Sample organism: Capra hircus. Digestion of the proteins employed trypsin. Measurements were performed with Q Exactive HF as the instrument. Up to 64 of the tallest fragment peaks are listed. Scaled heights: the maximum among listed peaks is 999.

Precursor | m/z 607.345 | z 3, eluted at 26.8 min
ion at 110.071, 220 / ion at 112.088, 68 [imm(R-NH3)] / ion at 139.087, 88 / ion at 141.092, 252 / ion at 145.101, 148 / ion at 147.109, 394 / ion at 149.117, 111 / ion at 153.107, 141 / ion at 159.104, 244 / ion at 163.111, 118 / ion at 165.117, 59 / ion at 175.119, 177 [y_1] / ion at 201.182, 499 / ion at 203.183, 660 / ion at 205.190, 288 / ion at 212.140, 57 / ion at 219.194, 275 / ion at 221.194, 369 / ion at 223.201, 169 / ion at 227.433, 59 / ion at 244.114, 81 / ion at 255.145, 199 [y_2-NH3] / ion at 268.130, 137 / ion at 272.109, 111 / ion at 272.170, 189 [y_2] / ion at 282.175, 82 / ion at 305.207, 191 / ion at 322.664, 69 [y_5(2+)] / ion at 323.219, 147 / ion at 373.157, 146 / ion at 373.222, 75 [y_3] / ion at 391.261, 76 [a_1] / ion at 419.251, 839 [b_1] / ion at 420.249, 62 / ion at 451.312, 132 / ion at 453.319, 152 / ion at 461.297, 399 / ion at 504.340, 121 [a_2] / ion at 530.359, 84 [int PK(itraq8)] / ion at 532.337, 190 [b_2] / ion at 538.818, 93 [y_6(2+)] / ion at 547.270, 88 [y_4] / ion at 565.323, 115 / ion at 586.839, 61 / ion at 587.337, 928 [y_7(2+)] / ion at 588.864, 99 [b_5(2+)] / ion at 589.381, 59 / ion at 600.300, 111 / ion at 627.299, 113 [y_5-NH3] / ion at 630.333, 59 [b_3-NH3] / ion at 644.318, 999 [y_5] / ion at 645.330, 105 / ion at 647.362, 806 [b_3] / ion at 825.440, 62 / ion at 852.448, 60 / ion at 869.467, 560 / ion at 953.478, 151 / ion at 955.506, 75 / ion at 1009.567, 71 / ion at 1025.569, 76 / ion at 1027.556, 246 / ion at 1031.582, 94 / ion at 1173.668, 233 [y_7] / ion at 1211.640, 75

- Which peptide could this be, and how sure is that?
  (itraq8)-NIDPK(itraq8)PC(pam)TPR (confidence 0.90)

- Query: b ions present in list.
  b1, b2, b3 and b5.

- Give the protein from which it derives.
  RRM domain-containing protein (A0A8C2R8H1), residues 38 to 47; it is shared, with other genes numbering 3.

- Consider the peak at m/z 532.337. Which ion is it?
  m/z 532.337 = b_2; the first 2 residues (NI), charge 1+.

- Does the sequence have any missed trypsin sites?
  No.